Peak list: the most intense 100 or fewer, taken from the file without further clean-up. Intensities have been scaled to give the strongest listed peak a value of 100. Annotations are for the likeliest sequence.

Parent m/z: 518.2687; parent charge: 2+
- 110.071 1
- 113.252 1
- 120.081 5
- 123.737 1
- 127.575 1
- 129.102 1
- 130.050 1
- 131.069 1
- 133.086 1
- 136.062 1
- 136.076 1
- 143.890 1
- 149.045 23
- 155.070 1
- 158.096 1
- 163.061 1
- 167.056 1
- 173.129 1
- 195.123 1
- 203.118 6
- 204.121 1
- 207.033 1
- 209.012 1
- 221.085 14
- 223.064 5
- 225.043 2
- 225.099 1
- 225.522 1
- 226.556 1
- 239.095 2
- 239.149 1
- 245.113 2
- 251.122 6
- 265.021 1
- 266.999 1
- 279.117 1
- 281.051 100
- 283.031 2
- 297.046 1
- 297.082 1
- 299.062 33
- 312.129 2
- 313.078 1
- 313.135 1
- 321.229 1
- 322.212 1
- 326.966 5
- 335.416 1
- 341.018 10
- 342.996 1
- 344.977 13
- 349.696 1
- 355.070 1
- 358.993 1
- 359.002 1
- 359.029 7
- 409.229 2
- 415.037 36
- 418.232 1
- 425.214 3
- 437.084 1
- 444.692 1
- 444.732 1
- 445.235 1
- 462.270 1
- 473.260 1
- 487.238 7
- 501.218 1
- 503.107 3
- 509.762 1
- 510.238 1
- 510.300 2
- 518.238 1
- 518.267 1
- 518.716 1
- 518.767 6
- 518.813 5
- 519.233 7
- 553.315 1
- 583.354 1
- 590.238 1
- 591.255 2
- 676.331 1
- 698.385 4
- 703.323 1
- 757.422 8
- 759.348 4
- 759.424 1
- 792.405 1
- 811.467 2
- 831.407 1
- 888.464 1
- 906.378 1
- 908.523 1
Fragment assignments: imm. H at 110.071; imm. F at 120.081; a2 at 251.122; b2 at 279.117; y8++ at 444.732; prec-NH3++ at 509.762; prec++ at 518.267; y5 at 583.354; b5 at 590.238; b6 at 703.323; y7 at 757.422; b7 at 831.407; y8 at 888.464
Candidates:
1) FMSSHIKSV (fairly confident)
Theoretical neutral mass: 1034.5219 Da; Bonds covered: 6 of 8; Protein match: Transcriptional regulator Kaiso (ZBTB33, Q86T24); Neutral mass: 1034.523 Da; Order taken from the database: S8-V9

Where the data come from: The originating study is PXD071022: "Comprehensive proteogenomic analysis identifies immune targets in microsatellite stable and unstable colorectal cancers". Biological source: Homo sapiens. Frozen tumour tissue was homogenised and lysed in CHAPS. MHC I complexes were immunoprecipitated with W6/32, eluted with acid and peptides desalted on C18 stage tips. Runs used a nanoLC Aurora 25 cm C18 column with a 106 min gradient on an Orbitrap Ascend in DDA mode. Sample conditions: material: primary tumor tissue (colon); clinical group: colorectal adenocarcinoma; extract: HLA class I peptides (W6/32 immunoprecipitation). Enzyme field: none; sample not digested. The measurements were made on Orbitrap Ascend.